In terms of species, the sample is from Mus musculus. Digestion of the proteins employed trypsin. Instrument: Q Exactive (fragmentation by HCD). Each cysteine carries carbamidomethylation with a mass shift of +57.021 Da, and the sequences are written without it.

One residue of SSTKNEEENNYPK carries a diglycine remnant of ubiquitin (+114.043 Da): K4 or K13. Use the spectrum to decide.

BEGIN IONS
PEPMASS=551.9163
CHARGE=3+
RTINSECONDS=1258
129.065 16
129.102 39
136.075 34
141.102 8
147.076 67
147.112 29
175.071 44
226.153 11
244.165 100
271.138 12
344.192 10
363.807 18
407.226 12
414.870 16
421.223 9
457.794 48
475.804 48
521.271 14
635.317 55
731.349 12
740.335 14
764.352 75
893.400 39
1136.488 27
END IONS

Modification at K4 explains y2 at 244.165, y6 at 764.352 and y7 at 893.400; modification at K13 does not. It sits on K4: SSTK(+114.04)NEEENNYPK.

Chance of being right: 99%
What each peak is: y1-H2O (129.10); Imm-Y (136.08); a2 (147.08); y1 (147.11); b2 (175.07); y2-H2O (226.15); y2 (244.17); int TK(+114.04) (344.19); y3 (407.23); y4 (521.27); y5 (635.32); y11++ (740.34); y6 (764.35); y7 (893.40); y9 (1136.49)